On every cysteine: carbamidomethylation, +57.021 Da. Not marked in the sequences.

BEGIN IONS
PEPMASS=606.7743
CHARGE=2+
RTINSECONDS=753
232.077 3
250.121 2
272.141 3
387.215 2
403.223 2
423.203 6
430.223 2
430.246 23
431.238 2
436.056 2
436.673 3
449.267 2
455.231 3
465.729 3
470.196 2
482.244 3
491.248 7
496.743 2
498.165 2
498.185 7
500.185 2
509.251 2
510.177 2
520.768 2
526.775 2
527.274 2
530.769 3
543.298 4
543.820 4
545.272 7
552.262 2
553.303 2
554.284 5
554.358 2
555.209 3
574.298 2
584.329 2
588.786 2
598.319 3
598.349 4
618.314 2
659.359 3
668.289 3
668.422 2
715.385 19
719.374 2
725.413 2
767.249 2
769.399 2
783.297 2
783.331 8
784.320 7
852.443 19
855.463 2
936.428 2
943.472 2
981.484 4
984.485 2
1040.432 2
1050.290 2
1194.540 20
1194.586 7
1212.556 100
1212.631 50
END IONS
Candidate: CAEHGIDPTGR
ID confidence: 0.99
Modified residues: only the fixed ones
Monoisotopic mass: 1211.5353 Da
Precursor mass error: -1.0 ppm
Explained intensity: 52%
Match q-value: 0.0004
Cleavage: one end was not made by the enzyme
Order taken from the database: C1-A2, P8-R11
Fragment assignments:
232.077 → b2
423.203 → int HGID
430.246 → y4
482.244 → y9-H2O²⁺
491.248 → y9²⁺
498.185 → b4
545.272 → y5
555.209 → b5
668.289 → b6
715.385 → y7
783.331 → b7
852.443 → y8
981.484 → y9
1212.556 → parent

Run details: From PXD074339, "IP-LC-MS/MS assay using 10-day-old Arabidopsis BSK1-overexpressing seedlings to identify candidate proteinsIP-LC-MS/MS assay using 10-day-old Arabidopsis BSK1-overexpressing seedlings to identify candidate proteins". The origin of the sample is Arabidopsis thaliana. Experimental condition: material: seedlings; time: 10 days; extract: anti-GFP immunoprecipitation. Protease for the digest: trypsin. Acquired on timsTOF Pro with CID.